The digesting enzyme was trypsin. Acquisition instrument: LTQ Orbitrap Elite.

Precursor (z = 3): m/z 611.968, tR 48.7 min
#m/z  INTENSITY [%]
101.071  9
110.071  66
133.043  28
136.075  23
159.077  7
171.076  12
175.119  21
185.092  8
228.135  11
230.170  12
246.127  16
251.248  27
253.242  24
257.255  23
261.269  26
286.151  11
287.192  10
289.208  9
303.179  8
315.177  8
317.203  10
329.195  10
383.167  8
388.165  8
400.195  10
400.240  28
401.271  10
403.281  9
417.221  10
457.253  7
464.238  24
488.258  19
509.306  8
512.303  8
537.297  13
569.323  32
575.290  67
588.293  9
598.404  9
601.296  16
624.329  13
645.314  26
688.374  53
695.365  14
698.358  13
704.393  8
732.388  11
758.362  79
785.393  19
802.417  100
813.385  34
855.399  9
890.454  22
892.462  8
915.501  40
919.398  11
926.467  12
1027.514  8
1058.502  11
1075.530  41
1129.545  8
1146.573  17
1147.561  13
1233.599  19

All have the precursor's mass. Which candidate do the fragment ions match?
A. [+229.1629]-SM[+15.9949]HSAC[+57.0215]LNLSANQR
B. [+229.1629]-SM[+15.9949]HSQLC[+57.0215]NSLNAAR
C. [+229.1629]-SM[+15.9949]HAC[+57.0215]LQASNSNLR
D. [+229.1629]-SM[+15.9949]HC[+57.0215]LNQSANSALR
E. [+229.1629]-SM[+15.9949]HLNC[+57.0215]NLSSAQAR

It is A, [+229.1629]-SM[+15.9949]HSAC[+57.0215]LNLSANQR.

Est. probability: 0.99
Fragment ions: Imm-Q = 101.071, Imm-H = 110.071, Imm-C(cam) = 133.043, internal SA = 159.077, y1 = 175.119, internal LN = 228.135, intact tag = 230.170, y2-NH3 = 286.151, a1 = 289.208, y2 = 303.179, b1 = 317.203, internal C[+57.0215]LN = 388.165, y3-NH3 = 400.195, b2-CH4SO = 400.240, y3 = 417.221, b2 = 464.238, y4 = 488.258, b3-CH4SO = 537.297, y5 = 575.290, b3 = 601.296, b4-CH4SO = 624.329, y6 = 688.374, b5-CH4SO = 695.365, y7-NH3 = 785.393, y7 = 802.417, b6-CH4SO = 855.399, y8 = 915.501, b6 = 919.398, y9-NH3 = 1058.502, y9 = 1075.530, y10-NH3 = 1129.545, y10 = 1146.573, y11 = 1233.599